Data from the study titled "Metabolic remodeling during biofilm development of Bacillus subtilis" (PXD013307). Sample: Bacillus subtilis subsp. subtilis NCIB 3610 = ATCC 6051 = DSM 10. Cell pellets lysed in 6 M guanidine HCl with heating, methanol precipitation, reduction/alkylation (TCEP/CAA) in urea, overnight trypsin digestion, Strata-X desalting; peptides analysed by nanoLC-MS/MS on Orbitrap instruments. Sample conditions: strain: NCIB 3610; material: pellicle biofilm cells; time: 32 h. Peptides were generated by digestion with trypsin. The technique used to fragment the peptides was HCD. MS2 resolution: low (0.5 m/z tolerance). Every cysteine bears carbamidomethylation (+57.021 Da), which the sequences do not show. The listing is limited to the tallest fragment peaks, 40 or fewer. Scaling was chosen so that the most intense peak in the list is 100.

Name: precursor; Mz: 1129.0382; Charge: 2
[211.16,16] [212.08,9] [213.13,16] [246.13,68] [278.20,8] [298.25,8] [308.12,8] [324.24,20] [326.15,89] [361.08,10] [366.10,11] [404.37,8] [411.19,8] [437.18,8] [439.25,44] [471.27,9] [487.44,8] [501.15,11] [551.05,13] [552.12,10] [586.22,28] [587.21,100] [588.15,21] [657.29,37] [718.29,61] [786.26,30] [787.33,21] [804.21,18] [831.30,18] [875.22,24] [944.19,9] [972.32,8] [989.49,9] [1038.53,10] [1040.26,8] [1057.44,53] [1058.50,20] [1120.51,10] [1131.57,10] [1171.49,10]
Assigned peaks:
y2 +AR	246.13
y3 +D	361.08
y5 +PE	587.21
y6 +M	718.29
y7 +I	831.30
y9 +PE	1057.44
y10 +N	1171.49
b2 +DP	213.13
b3 +I	326.15
b4 +I	439.25
b5 +F	586.22
b6 +A	657.29
b7 +M(ox)	804.21
b9 +AN	989.49
b3-H2O	308.12
b7-H2O	786.26
b9-NH3	972.32
a3	298.25
a4	411.19
y5 isotope	588.15
y9 isotope	1058.50
Leading candidate: DPIIFAM(ox)ANPNPEIMPEDAR (confidence 99%)
Formula: C98H153N25O32S2
Monoisotopic mass: 2256.0555 Da
Intensity explained: 75%
Backbone bonds with an ion: 14 of 19
Protein match: Bifunctional malic/malolactic enzyme (ytsJ, O34962)
Location: 278-297
Neutral mass: 2256.062 Da
Stretches of unproven order: D1-P2, A8-N9, P12-E13, P16-E17, A19-R20